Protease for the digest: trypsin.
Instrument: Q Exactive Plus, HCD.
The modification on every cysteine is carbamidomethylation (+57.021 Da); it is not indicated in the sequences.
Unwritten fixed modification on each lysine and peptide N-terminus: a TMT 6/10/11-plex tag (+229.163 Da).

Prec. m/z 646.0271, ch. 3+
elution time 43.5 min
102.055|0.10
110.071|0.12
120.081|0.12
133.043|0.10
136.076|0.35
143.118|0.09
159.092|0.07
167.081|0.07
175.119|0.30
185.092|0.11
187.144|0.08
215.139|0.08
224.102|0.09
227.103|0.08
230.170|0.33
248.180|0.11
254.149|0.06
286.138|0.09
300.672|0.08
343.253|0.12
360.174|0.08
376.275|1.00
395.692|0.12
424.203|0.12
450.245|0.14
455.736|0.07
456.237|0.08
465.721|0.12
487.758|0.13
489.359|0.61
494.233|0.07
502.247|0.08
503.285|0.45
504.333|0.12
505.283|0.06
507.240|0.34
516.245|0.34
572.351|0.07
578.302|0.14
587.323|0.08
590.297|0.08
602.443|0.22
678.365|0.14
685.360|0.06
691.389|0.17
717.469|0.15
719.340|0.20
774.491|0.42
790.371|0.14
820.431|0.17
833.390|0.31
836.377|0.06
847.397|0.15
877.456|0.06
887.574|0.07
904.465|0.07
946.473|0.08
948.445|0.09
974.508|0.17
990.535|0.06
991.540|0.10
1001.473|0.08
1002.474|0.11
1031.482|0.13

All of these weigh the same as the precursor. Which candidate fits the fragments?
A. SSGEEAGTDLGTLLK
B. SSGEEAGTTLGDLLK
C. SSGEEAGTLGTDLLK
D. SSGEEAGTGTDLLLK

Candidate B, SSGEEAGTTLGDLLK. The b and y ions that match come to 8 for A, 11 for B, 9 for C and 8 for D.

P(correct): 0.99
Peaks accounted for:
ion	m/z
y_1	376.275
y_2	489.359
y_5	774.491
cleaved tag	230.170
y_3	602.443
b_5	719.340
y_4	717.469
b_7	847.397
b_6	790.371
b_9-H2O	1031.482
immonium E	102.055
b_8	948.445
LGD internal	286.138
b_4	590.297
y_6	887.574
Further peaks fit a co-eluting peptide: LCPPSCGLEIQFQR (3+, m/z 645.33): y_1 175.119, y_3 450.245, b_2 503.285, y_4 578.302, y_5 691.389, y_6 820.431, y_8 990.535, b_7 1001.473